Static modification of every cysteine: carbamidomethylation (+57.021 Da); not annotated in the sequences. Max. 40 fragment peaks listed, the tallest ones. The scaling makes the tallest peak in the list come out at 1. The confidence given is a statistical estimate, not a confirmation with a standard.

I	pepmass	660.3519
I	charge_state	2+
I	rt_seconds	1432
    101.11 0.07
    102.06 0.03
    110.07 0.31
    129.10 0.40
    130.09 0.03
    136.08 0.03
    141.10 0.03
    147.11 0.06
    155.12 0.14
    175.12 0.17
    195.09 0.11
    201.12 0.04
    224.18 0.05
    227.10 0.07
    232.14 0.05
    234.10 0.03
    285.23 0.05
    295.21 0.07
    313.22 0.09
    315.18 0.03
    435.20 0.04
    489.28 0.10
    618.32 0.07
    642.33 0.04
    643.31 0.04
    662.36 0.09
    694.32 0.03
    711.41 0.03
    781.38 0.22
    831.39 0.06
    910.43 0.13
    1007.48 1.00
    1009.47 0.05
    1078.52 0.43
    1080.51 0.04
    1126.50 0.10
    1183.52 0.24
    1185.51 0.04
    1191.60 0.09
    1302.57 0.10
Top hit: KLAPEYEAAATR 99%
Monoisotopic mass: 1318.6881 Da | Precursor mass error: +0.9 ppm | Matched intensity: 56% | Cleavages seen: 8 of 11 | Precursor neutral mass: 1318.689 Da | Residues whose order the peaks leave open: A8-T11
Annotation:
- a1, 101.11
- imm. E, 102.06
- imm. Y, 136.08
- y1, 175.12
- b2-H2O, 224.18
- internal-PE, 227.10
- a3, 285.23
- b3-H2O, 295.21
- b3, 313.22
- y5, 489.28
- y6, 618.32
- y7, 781.38
- y8, 910.43
- y9, 1007.48
- y10, 1078.52
- y11, 1191.60

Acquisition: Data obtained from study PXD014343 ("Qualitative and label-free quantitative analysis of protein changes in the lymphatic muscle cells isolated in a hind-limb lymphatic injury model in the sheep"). The specimen is from Ovis aries. Sample conditions: material: primary lymphatic muscle cells (cultured); medium: DMEM high glucose with 10% fetal bovine serum; pooling: cells pooled from three sheep by leg of origin. Enzymatic digestion was performed using trypsin. The peptides were measured on Q Exactive.